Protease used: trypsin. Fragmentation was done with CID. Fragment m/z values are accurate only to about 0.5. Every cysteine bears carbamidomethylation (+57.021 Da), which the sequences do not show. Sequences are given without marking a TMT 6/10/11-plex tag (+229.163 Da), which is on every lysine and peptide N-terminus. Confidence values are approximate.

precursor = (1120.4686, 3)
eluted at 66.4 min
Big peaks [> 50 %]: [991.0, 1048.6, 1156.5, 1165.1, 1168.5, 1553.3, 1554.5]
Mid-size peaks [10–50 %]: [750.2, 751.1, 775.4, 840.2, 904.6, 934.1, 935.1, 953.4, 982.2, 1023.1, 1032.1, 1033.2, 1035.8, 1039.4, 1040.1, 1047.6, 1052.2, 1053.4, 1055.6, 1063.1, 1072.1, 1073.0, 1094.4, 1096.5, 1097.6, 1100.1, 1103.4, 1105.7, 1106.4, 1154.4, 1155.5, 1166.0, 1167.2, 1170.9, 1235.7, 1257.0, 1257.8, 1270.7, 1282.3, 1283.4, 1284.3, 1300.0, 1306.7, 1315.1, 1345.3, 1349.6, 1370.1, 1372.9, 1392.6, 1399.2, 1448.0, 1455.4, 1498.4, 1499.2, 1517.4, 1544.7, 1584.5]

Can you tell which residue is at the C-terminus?
Arginine, written R.

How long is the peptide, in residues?
23 residues long.

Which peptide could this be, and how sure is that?
FEEDS[Phospho]DEKEEEGDDDEEEVVYER
Assignment confidence: 0.99

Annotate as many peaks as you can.
750.2 [b4] | 775.4 [b9-H3PO4^2] | 904.6 [b11-H3PO4^2] | 953.4 [b11^2] | 982.2 [b12^2] | 1039.4 [b13^2] | 1100.1 [y16^2] | 1105.7 [b15-H3PO4^2] | 1154.4 [b15^2] | 1282.3 [y10] | 1283.4 [b17^2]